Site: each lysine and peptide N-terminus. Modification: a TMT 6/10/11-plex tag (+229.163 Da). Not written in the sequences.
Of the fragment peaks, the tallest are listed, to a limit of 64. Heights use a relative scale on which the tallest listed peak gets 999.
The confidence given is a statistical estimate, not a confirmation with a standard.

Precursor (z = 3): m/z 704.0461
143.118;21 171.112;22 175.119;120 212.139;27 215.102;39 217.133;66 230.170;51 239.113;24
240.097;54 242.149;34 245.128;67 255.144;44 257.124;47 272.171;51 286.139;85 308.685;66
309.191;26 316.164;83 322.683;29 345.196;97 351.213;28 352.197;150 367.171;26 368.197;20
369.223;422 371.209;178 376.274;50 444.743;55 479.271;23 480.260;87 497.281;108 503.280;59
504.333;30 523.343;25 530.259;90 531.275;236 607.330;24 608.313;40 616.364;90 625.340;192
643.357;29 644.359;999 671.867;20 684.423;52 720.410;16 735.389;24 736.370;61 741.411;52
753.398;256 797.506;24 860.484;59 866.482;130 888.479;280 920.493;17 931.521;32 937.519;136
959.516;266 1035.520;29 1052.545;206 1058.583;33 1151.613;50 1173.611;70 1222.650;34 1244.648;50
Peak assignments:
b3: 644.359
y3: 369.223
b5: 888.479
b6: 959.516
y6: 753.398
b2: 531.275
y9: 1052.545
y5: 625.340
y3-NH3: 352.197
y8: 937.519
y7: 866.482
y1: 175.119
y4: 497.281
b1: 345.196
a3: 616.364
int. PFAVD: 530.259
int. AVD: 286.139
int. PFA: 316.164
b8: 1173.611
int. PF: 245.128
int. PF-CO: 217.133
y6-NH3: 736.370
a5: 860.484
a2: 503.280
b4: 741.411
y2: 272.171
intact tag: 230.170
b9: 1244.648
y10: 1151.613
int. QQ: 257.124
y2-NH3: 255.144
y5-NH3: 608.313
int. VD: 215.102
y11: 1222.650
int. LQ: 242.149
b7: 1058.583
a6: 931.521
y9-NH3: 1035.520
y3-H2O: 351.213
y4-H2O: 479.271
int. AV: 171.112
int. AV-CO: 143.118
y8-NH3: 920.493
Peptide call: DWLPFAVDALQQQPPR
Confidence in the match: high, 99%
PTMs: only the fixed ones
Monoisotopic mass: 2109.1210 Da
Precursor mass error: -2.2 ppm
Intensity explained: 85%
Backbone bonds with an ion: 15 of 15
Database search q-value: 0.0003
Organism: Drosophila melanogaster
Precursor neutral mass: 2109.116 Da
Residues the ladder does not order: none

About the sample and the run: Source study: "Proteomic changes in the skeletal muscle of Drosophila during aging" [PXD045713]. Organism of origin: Drosophila melanogaster. Sample details: run type: fraction series; strain: w1118; material: thorax (skeletal muscle), male; mixed conditions: age 1 week and 8 weeks; fraction: 4. Proteins were digested with trypsin. These are HCD spectra acquired on Orbitrap Fusion.